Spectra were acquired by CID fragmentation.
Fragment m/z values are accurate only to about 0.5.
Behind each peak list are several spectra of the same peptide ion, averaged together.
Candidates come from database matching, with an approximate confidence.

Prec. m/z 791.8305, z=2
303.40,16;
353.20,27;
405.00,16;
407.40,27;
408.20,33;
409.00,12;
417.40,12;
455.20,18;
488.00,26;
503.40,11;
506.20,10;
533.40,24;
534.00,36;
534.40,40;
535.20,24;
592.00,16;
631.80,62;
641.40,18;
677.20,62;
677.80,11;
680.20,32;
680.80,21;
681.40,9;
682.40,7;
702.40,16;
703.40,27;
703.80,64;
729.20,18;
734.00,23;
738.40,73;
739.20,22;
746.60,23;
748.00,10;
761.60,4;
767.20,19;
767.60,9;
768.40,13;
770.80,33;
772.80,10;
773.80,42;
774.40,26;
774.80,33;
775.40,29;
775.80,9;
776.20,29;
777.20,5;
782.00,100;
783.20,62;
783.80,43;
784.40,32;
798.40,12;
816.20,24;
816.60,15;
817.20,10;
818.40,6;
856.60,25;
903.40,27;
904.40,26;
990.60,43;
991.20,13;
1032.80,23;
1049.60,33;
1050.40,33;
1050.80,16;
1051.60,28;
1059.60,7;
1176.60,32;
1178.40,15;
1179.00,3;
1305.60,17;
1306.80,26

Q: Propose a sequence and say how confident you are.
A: M[Oxidation]EQEPANSSSVETSA - confident

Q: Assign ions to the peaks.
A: 990.60 (b9), 783.80 (precursor-NH3 2+), 534.40 (b4), 1049.60 (y11), 680.20 (y7), 1176.60 (b11), 407.40 (y4), 903.40 (b8), 1306.80 (y13), 767.20 (y8), 1305.60 (b12), 702.40 (b6), 816.60 (b7), 1178.40 (y12), 798.40 (b7-H2O), 506.20 (y5 or a4), 1059.60 (b10-H2O)

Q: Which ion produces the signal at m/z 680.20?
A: The annotation at m/z 680.20 is y7, which stands for the last 7 residues (SSVETSA), charge 1+.

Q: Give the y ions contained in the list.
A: y4, y7, y8, y11, y12 and y13.

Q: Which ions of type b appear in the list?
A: b4, b6, b7, b8, b9, b11 and b12.